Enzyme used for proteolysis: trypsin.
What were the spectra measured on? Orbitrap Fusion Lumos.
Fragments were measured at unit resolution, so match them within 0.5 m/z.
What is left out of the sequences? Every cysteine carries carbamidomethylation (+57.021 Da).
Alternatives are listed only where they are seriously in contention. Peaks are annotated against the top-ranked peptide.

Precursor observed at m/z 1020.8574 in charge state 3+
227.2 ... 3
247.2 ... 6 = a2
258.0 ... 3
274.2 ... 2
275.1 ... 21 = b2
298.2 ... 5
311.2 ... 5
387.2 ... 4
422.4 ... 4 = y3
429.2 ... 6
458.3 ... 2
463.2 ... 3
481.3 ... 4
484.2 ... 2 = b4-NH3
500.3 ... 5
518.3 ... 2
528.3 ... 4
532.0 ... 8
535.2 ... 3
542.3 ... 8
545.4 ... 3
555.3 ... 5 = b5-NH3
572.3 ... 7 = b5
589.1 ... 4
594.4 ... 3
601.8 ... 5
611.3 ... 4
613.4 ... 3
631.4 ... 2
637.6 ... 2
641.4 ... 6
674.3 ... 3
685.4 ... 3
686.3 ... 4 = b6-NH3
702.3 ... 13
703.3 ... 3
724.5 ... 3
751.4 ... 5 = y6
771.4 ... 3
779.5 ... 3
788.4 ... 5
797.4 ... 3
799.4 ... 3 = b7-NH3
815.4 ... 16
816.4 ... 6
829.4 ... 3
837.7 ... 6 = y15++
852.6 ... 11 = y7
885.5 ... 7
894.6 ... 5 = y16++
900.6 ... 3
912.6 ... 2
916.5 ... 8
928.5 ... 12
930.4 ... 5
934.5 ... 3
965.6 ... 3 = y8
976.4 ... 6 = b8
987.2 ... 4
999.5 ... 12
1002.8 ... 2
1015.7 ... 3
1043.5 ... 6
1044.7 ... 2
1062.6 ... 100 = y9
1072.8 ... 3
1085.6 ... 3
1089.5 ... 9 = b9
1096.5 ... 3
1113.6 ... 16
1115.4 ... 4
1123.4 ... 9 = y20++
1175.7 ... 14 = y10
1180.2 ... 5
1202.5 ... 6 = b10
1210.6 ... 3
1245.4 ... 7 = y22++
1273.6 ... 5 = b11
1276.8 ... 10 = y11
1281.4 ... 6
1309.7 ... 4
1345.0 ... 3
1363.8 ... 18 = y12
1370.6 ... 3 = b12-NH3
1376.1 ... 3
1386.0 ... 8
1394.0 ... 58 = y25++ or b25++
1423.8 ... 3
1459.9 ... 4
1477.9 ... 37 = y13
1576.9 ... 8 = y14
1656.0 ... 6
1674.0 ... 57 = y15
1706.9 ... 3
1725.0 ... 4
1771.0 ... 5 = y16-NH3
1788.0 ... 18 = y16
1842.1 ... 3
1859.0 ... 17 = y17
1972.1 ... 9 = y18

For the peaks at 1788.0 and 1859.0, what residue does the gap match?
That is a gap of 71.0, so it matches alanine (A) (residue mass 71.0).

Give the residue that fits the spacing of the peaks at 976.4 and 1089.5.
The spacing comes out at 113.1. That corresponds to leucine or isoleucine (L/I), residue mass 113.1.

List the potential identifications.
1) NCPEAMICIIANPVNSTIPITSEIFKK (confidence 0.99)

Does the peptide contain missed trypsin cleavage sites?
Yes, 1: after K26.